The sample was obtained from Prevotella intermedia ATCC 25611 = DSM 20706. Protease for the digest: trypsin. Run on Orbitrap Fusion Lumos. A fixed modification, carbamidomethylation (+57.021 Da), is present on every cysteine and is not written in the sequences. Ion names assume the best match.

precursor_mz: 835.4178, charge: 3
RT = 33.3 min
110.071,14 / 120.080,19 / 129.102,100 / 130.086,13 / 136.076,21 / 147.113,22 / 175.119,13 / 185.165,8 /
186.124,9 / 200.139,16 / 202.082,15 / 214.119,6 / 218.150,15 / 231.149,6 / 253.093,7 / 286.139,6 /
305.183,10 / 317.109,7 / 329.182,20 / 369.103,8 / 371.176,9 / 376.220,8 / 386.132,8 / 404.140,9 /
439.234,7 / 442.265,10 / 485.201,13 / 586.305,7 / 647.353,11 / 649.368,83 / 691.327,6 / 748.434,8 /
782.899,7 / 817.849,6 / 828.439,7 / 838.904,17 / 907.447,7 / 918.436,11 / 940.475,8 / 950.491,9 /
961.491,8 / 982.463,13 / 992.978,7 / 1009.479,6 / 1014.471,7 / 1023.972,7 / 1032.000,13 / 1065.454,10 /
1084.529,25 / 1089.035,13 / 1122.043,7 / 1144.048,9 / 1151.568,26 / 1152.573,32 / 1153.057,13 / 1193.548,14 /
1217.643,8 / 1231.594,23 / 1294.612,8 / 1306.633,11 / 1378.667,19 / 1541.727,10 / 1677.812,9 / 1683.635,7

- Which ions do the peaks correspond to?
  y1 at 147.11; y2 at 218.15; y6 at 691.33; y9 at 1065.45; y10 at 1193.55; y11 at 1306.63; y14(2+) at 838.90; y17(2+) at 982.46; y18(2+) at 1032.00; y20(2+) at 1153.06; b2 at 200.14; b3 at 329.18; b4 at 442.27; b8 at 828.44; b20(2+) at 1144.05; y1-18 at 129.10; y1-17 at 130.09; b12-18(2+) at 647.35; internal PCI at 371.18

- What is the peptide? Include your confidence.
  AKELVESAPCIIKENMSQEEAK, 0.99

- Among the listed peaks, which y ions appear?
  y1, y2, y6, y9, y10, y11, y14, y17, y18 and y20.

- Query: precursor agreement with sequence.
  Taking 835.4172 as the calculated m/z, the error equals +0.7 ppm.

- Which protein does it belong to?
  50S ribosomal protein L7/L12 (CLI71_03905, A0A2A6EGQ1), residues 520 to 541.

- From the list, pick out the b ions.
  b2, b3, b4, b8 and b20.